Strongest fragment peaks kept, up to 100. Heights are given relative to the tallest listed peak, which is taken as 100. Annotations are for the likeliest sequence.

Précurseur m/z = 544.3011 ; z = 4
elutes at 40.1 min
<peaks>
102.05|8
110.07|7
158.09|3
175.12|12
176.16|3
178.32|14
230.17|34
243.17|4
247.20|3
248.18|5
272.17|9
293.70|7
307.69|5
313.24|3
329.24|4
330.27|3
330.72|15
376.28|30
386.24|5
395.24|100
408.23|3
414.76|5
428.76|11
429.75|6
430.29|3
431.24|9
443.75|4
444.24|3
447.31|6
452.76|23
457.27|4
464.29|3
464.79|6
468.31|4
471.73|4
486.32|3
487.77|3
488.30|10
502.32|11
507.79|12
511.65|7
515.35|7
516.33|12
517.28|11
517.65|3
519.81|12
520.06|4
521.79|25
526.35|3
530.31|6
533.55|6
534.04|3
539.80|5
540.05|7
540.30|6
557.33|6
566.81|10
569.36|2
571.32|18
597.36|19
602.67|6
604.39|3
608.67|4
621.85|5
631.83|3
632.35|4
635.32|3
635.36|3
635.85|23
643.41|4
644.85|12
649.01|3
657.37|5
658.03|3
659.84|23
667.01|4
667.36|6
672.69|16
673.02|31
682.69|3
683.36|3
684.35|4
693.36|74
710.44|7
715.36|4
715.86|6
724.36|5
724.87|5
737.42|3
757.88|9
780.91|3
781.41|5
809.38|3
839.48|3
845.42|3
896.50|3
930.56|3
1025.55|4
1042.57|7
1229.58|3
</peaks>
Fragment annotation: 175.12 (y1), 330.72 (y3²⁺), 395.24 (y4²⁺), 452.76 (y5²⁺), 517.28 (y6²⁺), 566.81 (y7²⁺), 659.84 (y9²⁺), 724.36 (y10²⁺), 780.91 (y11²⁺), 845.42 (y12²⁺), 329.24 (b1), 243.17 (b2²⁺), 307.69 (b3²⁺), 428.76 (b5²⁺), 457.27 (b6²⁺), 1042.57 (b7), 521.79 (b7²⁺), 571.32 (b8²⁺), 635.85 (b9²⁺), 693.36 (b10²⁺), 757.88 (b11²⁺), 667.36 (b13³⁺), 158.09 (y1-NH3), 515.35 (y2-NH3), 643.41 (y3-NH3), 386.24 (y4-H2O²⁺), 443.75 (y5-H2O²⁺), 444.24 (y5-NH3²⁺), 715.36 (y10-H2O²⁺), 468.31 (b2-NH3), 597.36 (b3-NH3), 710.44 (b4-NH3), 839.48 (b5-NH3), 896.50 (b6-NH3), 1025.55 (b7-NH3), 684.35 (b10-H2O²⁺), 539.80 (precursor-H2O⁴⁺), 540.05 (precursor-NH3⁴⁺), 486.32 (int QK(+229.16)), 102.05 (imm E), 230.17 (cleaved tag), 540.30 (precursor-NH3⁴⁺+i), 715.86 (y10-H2O²⁺+i), 724.87 (y10²⁺+i), 781.41 (y11²⁺+i)
Assignment: (+229.16)-VRELEGEVEN(+0.98)EQK(+229.16)R (firm, 99%)
Elemental formula: C86[13C]8H158N24[15N]2O32
Explained intensity: 61%
Neutral mass: 2173.175 Da
Order not fixed by the main ion series: Q12-K13

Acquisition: The sample derives from Mus musculus. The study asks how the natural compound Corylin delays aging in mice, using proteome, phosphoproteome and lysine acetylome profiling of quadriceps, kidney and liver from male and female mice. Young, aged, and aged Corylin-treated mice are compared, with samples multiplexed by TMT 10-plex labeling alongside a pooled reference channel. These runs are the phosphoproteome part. Experimental condition: strain: C57BL/6J; material: quadriceps muscle; extract: TiO2 phosphopeptide enrichment (acetyl-lysine flow-through); sex: female; mixed groups: young, aged, aged + Corylin, pooled reference. Digestion protease: trypsin. Instrument = Orbitrap Fusion Lumos.